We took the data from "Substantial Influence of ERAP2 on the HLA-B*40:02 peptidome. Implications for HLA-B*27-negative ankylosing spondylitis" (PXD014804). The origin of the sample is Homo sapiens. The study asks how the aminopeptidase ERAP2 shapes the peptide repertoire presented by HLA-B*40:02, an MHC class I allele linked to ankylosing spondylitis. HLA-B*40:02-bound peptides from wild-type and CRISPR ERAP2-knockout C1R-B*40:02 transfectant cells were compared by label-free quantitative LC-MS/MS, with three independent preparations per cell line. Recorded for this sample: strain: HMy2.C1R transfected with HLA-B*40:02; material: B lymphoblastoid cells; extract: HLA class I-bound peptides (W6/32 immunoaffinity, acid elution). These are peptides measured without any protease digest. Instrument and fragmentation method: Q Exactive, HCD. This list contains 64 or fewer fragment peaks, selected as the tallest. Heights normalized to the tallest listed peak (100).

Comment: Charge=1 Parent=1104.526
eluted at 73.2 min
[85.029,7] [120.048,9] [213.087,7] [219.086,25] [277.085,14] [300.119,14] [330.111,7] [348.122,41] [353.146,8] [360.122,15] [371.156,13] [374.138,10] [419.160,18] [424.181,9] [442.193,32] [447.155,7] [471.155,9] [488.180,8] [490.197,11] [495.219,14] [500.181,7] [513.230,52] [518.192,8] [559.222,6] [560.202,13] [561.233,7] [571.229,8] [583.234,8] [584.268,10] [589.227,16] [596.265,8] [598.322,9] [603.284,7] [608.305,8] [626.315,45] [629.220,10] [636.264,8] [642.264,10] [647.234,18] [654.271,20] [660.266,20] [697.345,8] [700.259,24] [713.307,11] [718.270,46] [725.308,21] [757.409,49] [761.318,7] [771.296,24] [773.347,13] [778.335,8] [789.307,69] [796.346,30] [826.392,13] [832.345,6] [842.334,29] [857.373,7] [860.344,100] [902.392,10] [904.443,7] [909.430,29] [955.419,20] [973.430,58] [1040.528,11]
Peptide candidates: {"AEM(+15.99)PDSAAALL": "99%"}
Modifications: oxidation on M3; Chemical formula: C46H77N11O18S; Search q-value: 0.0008; Protein: Gasdermin-E (GSDME, O60443); Protein positions: 394-404; Species: Homo sapiens; Neutral mass: 1103.519 Da
Peak annotations: PD internal 213.09; EM(+15.99) internal 277.09; PDS internal 300.12; b3 348.12; M(+15.99)PD internal 360.12; PDSA internal 371.16; EM(+15.99)P internal 374.14; PDSAA internal 442.19; M(+15.99)PDS internal 447.16; PDSAAA internal 513.23; b5 560.20; b6-CH4SO 583.23; b6-H2O 629.22; b6 647.23; b7-CH4SO 654.27; b7-H2O 700.26; b7 718.27; b8-CH4SO 725.31; y8 757.41; a8 761.32; b8-H2O 771.30; b8 789.31; b9-CH4SO 796.35; a9 832.35; b9-H2O 842.33; b9 860.34; y9 904.44; b10-CH4SO 909.43; b10-H2O 955.42; b10 973.43; prec-CH4SO 1040.53